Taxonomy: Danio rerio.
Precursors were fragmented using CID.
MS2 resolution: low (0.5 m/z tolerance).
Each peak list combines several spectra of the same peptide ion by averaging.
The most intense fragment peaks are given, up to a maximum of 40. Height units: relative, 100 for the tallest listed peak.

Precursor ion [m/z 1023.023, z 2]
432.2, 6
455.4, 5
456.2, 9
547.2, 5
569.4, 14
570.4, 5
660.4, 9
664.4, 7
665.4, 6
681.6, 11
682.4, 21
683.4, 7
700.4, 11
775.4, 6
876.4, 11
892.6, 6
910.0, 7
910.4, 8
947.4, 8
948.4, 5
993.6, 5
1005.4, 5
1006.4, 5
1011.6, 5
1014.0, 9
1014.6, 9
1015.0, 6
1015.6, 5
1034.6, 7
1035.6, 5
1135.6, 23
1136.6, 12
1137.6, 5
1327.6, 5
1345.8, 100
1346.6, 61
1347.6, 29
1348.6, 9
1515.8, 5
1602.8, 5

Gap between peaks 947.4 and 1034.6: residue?
For a gap of 87.2, the match is serine (S), with residue mass 87.0.

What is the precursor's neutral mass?
That works out to 2044.031 Da: (m/z − 1.00728) × 2.

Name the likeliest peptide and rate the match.
ILSESGLPITSATDLDDAAR (firm)

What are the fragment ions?
432.2: y4, 547.2: y5, 569.4: b6-H2O, 570.4: b6-H2O M+1, 660.4: y6, 664.4: y13-H2O++, 682.4: b7-H2O, 700.4: b7, 775.4: y7, 876.4: y8, 892.6: b9-H2O, 910.0: y18++, 947.4: y9, 948.4: y9 M+1, 993.6: b10-H2O, 1011.6: b10, 1014.0: precursor-H2O++, 1034.6: y10, 1035.6: y10 M+1, 1135.6: y11, 1136.6: y11 M+1, 1327.6: y13-H2O, 1345.8: y13, 1515.8: y15, 1602.8: y16

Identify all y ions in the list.
y4, y5, y6, y7, y8, y9, y10, y11, y13, y15, y16 and y18.

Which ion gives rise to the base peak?
At m/z 1345.8: y13, corresponding to the last 13 residues (PITSATDLDDAAR), charge 1+.

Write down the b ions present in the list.
b7 and b10.

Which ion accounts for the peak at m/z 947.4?
m/z 947.4 represents y9, namely the last 9 residues (ATDLDDAAR), charge 1+.